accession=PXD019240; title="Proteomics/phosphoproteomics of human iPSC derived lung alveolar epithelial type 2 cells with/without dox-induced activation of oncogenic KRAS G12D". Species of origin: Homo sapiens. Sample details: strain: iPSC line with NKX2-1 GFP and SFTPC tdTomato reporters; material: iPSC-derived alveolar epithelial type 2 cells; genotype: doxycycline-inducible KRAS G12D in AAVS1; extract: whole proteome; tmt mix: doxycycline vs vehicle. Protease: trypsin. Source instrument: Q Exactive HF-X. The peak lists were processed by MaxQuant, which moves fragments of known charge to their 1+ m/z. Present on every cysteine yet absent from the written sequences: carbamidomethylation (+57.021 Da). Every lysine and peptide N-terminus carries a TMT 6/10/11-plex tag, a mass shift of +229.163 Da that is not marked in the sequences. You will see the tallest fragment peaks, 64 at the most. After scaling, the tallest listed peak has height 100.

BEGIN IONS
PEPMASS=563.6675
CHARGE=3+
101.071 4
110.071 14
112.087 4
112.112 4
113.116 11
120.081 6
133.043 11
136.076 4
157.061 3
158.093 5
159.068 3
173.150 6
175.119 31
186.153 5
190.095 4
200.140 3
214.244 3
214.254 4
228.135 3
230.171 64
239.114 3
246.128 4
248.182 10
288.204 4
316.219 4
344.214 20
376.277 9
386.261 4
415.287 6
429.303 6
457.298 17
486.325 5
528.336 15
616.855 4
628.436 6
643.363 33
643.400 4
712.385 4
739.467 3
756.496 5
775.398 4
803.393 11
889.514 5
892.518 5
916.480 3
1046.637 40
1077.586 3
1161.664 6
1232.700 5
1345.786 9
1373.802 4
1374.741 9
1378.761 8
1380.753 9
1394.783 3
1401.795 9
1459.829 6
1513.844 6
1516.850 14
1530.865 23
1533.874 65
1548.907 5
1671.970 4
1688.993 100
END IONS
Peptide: NLADCLQKIR
Confidence in the match: 0.99
Other candidates: nothing close
Mods: only the fixed ones | Chemical formula: C67[13C]8H131N19[15N]2O20S | Share of listed intensity explained: 59% | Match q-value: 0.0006 | Neutral mass: 1687.981 Da
Fragment ions: 101.071: imm(Q) | 112.087: imm(R-NH3) | 133.043: imm(C(cam)) | 158.093: y(1)-NH3 | 175.119: y(1) | 230.171: tag ion | 288.204: y(2) | 316.219: a(1) | 344.214: b(1) | 429.303: a(2) | 457.298: b(2) | 528.336: b(3) | 616.855: y(8)²⁺ | 628.436: y(3)-NH3 | 643.363: b(4) | 756.496: y(4)-NH3 | 775.398: a(5) | 803.393: b(5) | 916.480: b(6) | 1046.637: y(6) | 1161.664: y(7) | 1232.700: y(8) | 1345.786: y(9) | 1373.802: a(8) | 1401.795: b(8) | 1688.993: p